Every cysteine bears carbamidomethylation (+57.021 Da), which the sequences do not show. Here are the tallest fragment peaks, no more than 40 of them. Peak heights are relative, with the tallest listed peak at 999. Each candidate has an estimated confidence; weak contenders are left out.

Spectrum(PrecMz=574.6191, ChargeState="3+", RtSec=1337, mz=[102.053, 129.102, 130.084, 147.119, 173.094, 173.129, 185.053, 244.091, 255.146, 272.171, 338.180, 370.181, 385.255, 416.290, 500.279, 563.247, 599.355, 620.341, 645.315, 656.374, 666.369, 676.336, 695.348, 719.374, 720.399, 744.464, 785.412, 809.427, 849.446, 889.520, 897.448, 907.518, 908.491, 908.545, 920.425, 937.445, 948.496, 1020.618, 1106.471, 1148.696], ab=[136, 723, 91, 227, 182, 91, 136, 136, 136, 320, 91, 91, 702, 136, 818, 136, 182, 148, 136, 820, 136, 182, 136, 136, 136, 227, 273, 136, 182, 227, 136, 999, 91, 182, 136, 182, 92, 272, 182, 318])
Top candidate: APTHSSLNEEGVDLPR (confidence 90%)
Mods: none
Formula: C72H116N22O27
Calculated mass: 1720.8380 Da
Explained intensity: 43%
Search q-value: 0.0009
From protein: Probable inactive receptor kinase At1g48480 (LOC101500604, A0A1S2XKQ0)
Location: 537-552
Organism: Cicer arietinum
Order not shown by the fragments: A1-E9, P15-R16
Labelled peaks:
244.09  internal-NE
255.15  y2-NH3
272.17  y2
385.26  y3
500.28  y4
563.25  b6-H2O
599.36  y5
656.37  y6
676.34  b7-H2O
785.41  y7
920.43  b9-NH3
937.45  b9
1106.47  b11-NH3

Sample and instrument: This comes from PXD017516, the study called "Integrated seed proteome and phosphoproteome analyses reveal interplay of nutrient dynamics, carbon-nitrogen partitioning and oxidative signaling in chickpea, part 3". Origin (species): Cicer arietinum. Cleavage enzyme: trypsin. Instrument = TripleTOF 6600.